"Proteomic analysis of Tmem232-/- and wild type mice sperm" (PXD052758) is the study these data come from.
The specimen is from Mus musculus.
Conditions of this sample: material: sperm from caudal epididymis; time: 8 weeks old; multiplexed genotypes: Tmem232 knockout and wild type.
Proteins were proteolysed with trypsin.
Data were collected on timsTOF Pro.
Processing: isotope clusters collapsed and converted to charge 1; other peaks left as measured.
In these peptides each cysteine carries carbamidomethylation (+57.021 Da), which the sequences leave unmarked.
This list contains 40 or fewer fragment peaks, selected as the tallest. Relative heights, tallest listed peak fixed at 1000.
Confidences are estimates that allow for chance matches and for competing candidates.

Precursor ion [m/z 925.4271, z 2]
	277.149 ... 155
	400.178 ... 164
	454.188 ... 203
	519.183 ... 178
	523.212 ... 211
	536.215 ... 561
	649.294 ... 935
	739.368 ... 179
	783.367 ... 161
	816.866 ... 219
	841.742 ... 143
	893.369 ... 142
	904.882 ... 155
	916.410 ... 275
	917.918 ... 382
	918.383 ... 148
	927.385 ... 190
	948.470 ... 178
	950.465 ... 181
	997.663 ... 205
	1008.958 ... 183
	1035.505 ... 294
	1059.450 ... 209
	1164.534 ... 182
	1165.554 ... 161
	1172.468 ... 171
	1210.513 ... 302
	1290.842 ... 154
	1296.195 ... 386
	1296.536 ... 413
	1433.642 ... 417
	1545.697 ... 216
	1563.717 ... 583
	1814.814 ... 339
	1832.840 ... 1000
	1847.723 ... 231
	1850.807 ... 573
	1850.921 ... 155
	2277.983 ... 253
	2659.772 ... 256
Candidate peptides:
  QASPSSQESWIICDNK: 0.90
PTMs: only the fixed ones
Elemental formula: C77H120N22O29S
Precursor error: +4.5 ppm
Matched intensity: 33%
Source protein: Scavenger receptor cysteine-rich type 1 protein M130 (Cd163, Q2VLH6)
What each peak is: [(454.188, "b5-NH3"), (519.183, "y4-NH3"), (536.215, "y4"), (649.294, "y5"), (816.866, "y14-H2O²⁺"), (916.410, "p-H2O²⁺"), (948.470, "y7"), (1035.505, "y8"), (1164.534, "y9"), (1545.697, "y13-H2O"), (1563.717, "y13")]